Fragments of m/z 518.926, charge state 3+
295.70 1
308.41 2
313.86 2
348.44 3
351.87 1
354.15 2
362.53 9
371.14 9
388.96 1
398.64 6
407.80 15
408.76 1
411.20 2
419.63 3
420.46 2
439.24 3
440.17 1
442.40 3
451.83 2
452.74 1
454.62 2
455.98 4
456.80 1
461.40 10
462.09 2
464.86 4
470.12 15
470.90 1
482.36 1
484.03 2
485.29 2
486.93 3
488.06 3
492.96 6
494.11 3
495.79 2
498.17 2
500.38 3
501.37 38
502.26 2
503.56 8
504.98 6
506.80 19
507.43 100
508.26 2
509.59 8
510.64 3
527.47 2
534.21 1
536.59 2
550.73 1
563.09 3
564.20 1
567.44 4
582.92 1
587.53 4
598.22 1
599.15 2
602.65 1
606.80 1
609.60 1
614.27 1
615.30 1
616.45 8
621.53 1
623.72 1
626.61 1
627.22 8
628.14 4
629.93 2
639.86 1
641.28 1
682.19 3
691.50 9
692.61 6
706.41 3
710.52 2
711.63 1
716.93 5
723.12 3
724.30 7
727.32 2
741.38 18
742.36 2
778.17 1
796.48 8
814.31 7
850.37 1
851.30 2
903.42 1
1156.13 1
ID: QRVENNPTDPQTR
How sure: very strong
Mods: none
Formula: C62H103N23O24
Calculated mass: 1553.7546 Da
Cleavages seen: 5 of 12
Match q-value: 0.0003
From protein: Tetratricopeptide repeat protein (Amuc_1443, B2UKZ2)
Taxon: Akkermansia muciniphila
Ion assignments:
501.37,y4
616.45,y5
814.31,y7
407.80,y7^2
464.86,y8^2
741.38,b6
371.14,b6^2
419.63,b7^2
470.12,b8^2
796.48,y7-H2O
461.40,b8-H2O^2
362.53,b6-H2O^2 or b6-NH3^2
502.26,y4 M+1
742.36,b6 M+1

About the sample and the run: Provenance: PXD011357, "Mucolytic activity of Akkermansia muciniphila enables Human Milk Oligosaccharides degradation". Source species: Akkermansia muciniphila ATCC BAA-835. The study asks whether Akkermansia muciniphila can grow on human milk and degrade human milk oligosaccharides using its mucin-degrading enzymes. Label-free proteomics compared cells grown in basal medium with purified mucin (15 h) against cells grown with 10% human milk (48 h), with 4 biological replicates each and each gel lane cut into three slices. Conditions of this sample: strain: Muc T (ATCC BAA-835); material: cells; genotype: wild type; medium: basal medium with 0.5% purified mucin; time: 15 h. Peptides were produced with trypsin as the protease. Fragmentation was carried out by CID, with LTQ Orbitrap as the instrument. Fragment masses are of low resolution, good to about 0.5 m/z.